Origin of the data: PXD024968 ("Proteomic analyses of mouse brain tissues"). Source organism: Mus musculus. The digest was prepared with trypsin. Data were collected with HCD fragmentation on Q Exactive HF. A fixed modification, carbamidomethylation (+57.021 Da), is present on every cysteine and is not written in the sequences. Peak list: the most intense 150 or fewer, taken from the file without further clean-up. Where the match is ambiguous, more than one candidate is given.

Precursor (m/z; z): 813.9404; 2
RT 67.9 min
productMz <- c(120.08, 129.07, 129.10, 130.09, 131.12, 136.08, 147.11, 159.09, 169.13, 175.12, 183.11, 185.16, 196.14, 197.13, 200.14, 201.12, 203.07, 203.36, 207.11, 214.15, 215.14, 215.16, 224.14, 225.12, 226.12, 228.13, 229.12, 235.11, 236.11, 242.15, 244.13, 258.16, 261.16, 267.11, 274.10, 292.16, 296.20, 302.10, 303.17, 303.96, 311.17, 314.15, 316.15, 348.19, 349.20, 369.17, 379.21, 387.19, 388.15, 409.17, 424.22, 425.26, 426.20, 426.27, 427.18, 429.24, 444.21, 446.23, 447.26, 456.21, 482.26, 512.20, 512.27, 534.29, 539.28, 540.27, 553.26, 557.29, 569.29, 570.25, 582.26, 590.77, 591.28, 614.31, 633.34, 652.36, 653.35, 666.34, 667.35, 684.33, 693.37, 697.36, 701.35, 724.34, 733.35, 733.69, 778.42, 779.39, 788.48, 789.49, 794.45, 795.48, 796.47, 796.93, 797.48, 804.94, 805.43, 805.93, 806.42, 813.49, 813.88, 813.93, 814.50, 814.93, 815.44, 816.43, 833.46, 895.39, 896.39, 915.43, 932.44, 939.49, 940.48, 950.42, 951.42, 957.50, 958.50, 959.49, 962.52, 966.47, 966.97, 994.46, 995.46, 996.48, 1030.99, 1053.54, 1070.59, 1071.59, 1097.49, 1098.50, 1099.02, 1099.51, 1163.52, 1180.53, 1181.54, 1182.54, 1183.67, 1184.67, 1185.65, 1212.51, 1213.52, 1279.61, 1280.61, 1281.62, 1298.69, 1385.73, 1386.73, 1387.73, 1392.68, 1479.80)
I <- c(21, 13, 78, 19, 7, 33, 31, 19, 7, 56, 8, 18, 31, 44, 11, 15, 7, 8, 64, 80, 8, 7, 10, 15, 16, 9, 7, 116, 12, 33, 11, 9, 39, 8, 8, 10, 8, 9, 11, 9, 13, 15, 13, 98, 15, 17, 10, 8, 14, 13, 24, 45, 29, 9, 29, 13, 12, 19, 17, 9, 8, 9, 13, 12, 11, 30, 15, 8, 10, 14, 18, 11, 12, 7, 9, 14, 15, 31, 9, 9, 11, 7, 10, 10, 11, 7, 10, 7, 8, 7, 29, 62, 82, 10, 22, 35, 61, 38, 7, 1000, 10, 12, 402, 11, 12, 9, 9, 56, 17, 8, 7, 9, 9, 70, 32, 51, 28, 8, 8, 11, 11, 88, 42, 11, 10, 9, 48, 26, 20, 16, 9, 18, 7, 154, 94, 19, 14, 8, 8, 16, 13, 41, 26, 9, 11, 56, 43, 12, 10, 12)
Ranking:
1) QISDILYKLEYNK (confidence 99%)
Mods: none
Monoisotopic mass: 1625.8665 Da
Bond coverage: 11 of 12
Protein: Nebulin (Neb, A0A571BF58)
Residues whose order the peaks leave open: Q1-I2
Peak labels:
m/z 129.10: y1-18
m/z 130.09: y1-17
m/z 136.08: imm Y
m/z 147.11: y1
m/z 214.15: a2
m/z 215.16: a2+i
m/z 224.14: b2-18
m/z 225.12: b2-17
m/z 242.15: b2
m/z 244.13: y2-17
m/z 261.16: y2
m/z 311.17: b3-18
m/z 316.15: internal-ISD
m/z 424.22: y3
m/z 426.20: b4-18
m/z 427.18: b4-17
m/z 429.24: internal-ISDI
m/z 444.21: b4
m/z 534.29: internal-YKLE
m/z 539.28: b5-18
m/z 540.27: b5-17
m/z 553.26: y4
m/z 557.29: b5
m/z 652.36: b6-18
m/z 653.35: b6-17
m/z 666.34: y5
m/z 693.37: y11^2
m/z 794.45: y6
m/z 804.94: p-18^2
m/z 805.43: p-17^2
m/z 805.93: p-17^2+i
m/z 939.49: y7-18
m/z 940.48: y7-17
m/z 957.50: y7
m/z 958.50: y7+i
m/z 1070.59: y8
m/z 1071.59: y8+i
m/z 1183.67: y9
m/z 1184.67: y9+i
m/z 1185.65: b10-18
m/z 1298.69: y10
m/z 1385.73: y11
m/z 1386.73: y11+i
m/z 1387.73: y11+2i